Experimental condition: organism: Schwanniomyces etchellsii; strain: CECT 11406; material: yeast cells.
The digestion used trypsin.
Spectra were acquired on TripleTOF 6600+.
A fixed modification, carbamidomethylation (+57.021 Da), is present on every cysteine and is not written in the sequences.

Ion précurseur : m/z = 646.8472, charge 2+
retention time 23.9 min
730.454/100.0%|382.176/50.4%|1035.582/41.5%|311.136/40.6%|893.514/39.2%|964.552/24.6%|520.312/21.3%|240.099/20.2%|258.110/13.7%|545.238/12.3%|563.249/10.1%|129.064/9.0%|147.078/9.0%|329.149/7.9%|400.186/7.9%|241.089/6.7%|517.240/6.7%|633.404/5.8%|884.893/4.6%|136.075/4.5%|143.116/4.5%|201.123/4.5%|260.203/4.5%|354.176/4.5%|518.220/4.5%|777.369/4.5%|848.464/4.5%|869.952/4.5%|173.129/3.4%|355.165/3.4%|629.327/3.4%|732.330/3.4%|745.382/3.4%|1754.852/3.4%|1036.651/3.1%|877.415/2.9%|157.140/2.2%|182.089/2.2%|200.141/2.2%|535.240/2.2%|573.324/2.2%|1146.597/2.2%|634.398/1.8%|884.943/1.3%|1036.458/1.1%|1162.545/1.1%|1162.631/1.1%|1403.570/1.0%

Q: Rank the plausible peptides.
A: EQAAYPLPYLK 99%

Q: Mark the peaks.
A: 136.075: Imm-Y, 240.099: b2-H2O+, 258.110: b2+, 260.203: y2+, 311.136: b3-H2O+, 329.149: b3+, 382.176: b4-H2O+, 400.186: b4+, 520.312: y4+, 545.238: b5-H2O+, 563.249: b5+, 633.404: y5+, 730.454: y6+, 893.514: y7+, 964.552: y8+, 1035.582: y9+, 1146.597: b10+